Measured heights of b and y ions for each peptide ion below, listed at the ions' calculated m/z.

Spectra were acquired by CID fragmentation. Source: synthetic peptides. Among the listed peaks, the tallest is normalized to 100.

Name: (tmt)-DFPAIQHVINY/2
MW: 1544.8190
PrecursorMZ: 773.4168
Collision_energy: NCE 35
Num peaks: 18
296.124 2 y2
345.197 6 b1
387.201 2 y6(2+)
409.208 1 y3
492.266 6 b2
508.277 1 y4
519.782 95 b7(2+)
569.316 91 b8(2+)
625.858 52 b9(2+)
645.336 9 y5
660.355 22 b4
682.880 100 b10(2+)
886.478 2 y7
901.498 49 b6
1038.557 9 b7
1054.568 3 y9
1137.625 7 b8
1201.636 4 y10

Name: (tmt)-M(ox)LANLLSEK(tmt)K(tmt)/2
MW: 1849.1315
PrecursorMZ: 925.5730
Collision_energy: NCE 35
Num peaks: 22
376.276 43 y1
377.206 27 b1
490.290 9 b2
561.327 11 b3
588.392 5 y6(2+)
645.413 14 y7(2+)
675.370 18 b4
680.932 11 y8(2+)
733.534 100 y2
737.939 32 b9(2+)
788.454 39 b5
862.576 59 y3
901.538 57 b6
949.608 86 y4
988.570 14 b7
1062.692 43 y5
1117.612 34 b8
1175.776 16 y6
1289.819 23 y7
1360.856 23 y8
1473.940 27 y9
1474.870 39 b9

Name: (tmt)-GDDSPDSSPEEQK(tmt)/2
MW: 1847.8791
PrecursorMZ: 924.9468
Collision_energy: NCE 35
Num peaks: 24
287.192 1 b1
376.276 8 y1
402.219 24 b2
504.334 16 y2
517.246 100 b3
604.278 17 b4
633.377 11 y3
701.330 1 b5
762.419 1 y4
816.357 71 b6
859.472 33 y5
903.389 7 b7
946.504 9 y6
990.421 11 b8
1033.536 79 y7
1087.474 1 b9
1148.563 8 y8
1216.517 10 b10
1245.616 22 y9
1332.648 85 y10
1345.559 15 b11
1447.675 12 y11
1473.618 6 b12
1562.702 2 y12

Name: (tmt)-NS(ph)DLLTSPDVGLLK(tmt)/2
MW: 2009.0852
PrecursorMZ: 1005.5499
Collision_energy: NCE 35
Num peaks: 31
344.213 4 b1
376.276 67 y1
485.810 6 y7(2+)
489.360 22 y2
511.211 7 b2
529.326 8 y8(2+)
579.850 1 y9(2+)
602.444 18 y3
626.238 19 b3
636.392 7 y10(2+)
659.465 29 y4
739.323 24 b4
750.448 9 y12(2+)
758.534 73 y5
833.947 19 y13(2+)
852.407 48 b5
873.561 33 y6
953.454 38 b6
970.613 100 y7
1040.486 10 b7
1057.646 43 y8
1158.693 34 y9
1252.566 18 b9
1271.777 32 y10
1351.634 8 b10
1384.861 33 y11
1408.656 6 b11
1499.888 14 y12
1521.740 6 b12
1634.824 16 b13
1666.887 6 y13

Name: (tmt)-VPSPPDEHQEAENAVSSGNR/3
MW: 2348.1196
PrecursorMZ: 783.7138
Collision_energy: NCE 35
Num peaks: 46
289.162 3 y2
310.162 3 y6(2+)
329.239 43 b1
345.680 4 y7(2+)
346.183 4 y3
426.291 4 b2
433.215 40 y4
467.223 1 y9(2+)
502.741 3 y10(2+)
513.323 18 b3
520.247 46 y5
544.782 25 b8(2+)
567.263 6 y11(2+)
608.812 85 b9(2+)
610.376 6 b4
619.316 30 y6
631.292 13 y12(2+)
673.333 79 b10(2+)
690.353 31 y7
699.821 33 y13(2+)
707.429 9 b5
708.852 48 b11(2+)
764.343 36 y14(2+)
773.373 33 b12(2+)
804.396 33 y8
821.856 12 y15(2+)
822.456 100 b6
830.394 34 b13(2+)
865.913 48 b14(2+)
870.383 9 y16(2+)
915.447 52 b15(2+)
918.909 18 y17(2+)
933.438 30 y9
951.498 34 b7
958.963 27 b16(2+)
1002.479 33 b17(2+)
1004.476 37 y10
1010.951 76 y19(2+)
1030.990 4 b18(2+)
1088.011 42 b19(2+)
1088.557 36 b8
1133.518 42 y11
1216.616 3 b9
1261.577 16 y12
1345.659 1 b10
1527.678 4 y14

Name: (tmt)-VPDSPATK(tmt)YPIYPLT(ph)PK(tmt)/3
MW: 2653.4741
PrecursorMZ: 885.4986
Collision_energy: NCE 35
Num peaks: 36
329.239 15 b1
376.276 20 y1
432.743 3 y5(2+)
473.328 100 y2
541.318 25 b3
570.817 8 y7(2+)
619.343 3 y8(2+)
627.877 9 b8(2+)
628.350 3 b4
654.343 3 y3
700.875 4 y9(2+)
709.408 43 b9(2+)
725.403 2 b5
757.935 7 b10(2+)
767.427 5 y4
796.440 4 b6
814.477 42 b11(2+)
864.479 20 y5
896.008 57 b12(2+)
897.488 7 b7
930.028 8 y11(2+)
944.535 4 b13(2+)
965.546 5 y12(2+)
1001.077 7 b14(2+)
1014.073 3 y13(2+)
1027.543 7 y6
1057.589 20 y14(2+)
1091.584 4 b15(2+)
1115.102 41 y15(2+)
1140.627 6 y7
1163.629 23 y16(2+)
1237.679 7 y8
1254.746 3 b8
1417.809 3 b9
1627.946 1 b11
1791.009 2 b12

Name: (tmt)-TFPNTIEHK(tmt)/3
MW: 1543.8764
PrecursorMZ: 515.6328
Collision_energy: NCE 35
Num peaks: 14
257.171 46 y2(2+)
321.692 15 y3(2+)
376.276 100 y1
378.234 15 y4(2+)
428.758 31 y5(2+)
478.286 38 b2
534.306 8 y7(2+)
585.311 31 b8(2+)
642.377 100 y3
689.382 31 b4
755.461 8 y4
790.430 62 b5
903.514 23 b6
1032.556 31 b7

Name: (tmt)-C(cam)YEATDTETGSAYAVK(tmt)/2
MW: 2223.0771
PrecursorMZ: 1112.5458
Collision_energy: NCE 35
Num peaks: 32
376.276 27 y1
390.201 12 b1
475.344 15 y2
546.381 20 y3
553.264 11 b2
682.307 41 b3
709.445 20 y4
753.344 25 b4
771.896 1 y13(2+)
780.482 12 y5
836.417 3 y14(2+)
854.392 20 b5
867.514 10 y6
924.535 22 y7
969.419 100 b6
1025.583 36 y8
1070.466 12 b7
1154.625 11 y9
1199.509 25 b8
1255.673 75 y10
1300.557 9 b9
1357.578 6 b10
1370.700 15 y11
1444.610 8 b11
1471.748 20 y12
1515.647 11 b12
1542.785 22 y13
1671.828 7 y14
1678.710 13 b13
1749.748 14 b14
1834.891 7 y15
1848.816 17 b15

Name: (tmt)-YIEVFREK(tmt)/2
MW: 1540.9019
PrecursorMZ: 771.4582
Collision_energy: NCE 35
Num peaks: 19
376.276 59 y1
393.234 74 b1
404.748 1 y4(2+)
454.282 24 y5(2+)
505.318 34 y2
506.318 49 b2
519.303 18 b6(2+)
575.345 14 y7(2+)
583.824 27 b7(2+)
635.360 100 b3
661.419 14 y3
734.429 39 b4
808.488 34 y4
881.497 19 b5
907.556 79 y5
1036.599 65 y6
1037.598 57 b6
1149.683 76 y7
1166.641 34 b7

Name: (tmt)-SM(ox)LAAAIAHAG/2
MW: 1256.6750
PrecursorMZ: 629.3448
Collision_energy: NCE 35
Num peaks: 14
284.135 9 y3
355.172 5 y4
464.238 1 b2
468.257 2 y5
539.294 1 y6
556.310 80 b9(2+)
577.322 5 b3
591.829 100 b10(2+)
610.331 1 y7
648.359 2 b4
719.396 4 b5
790.433 14 b6
903.517 16 b7
974.554 44 b8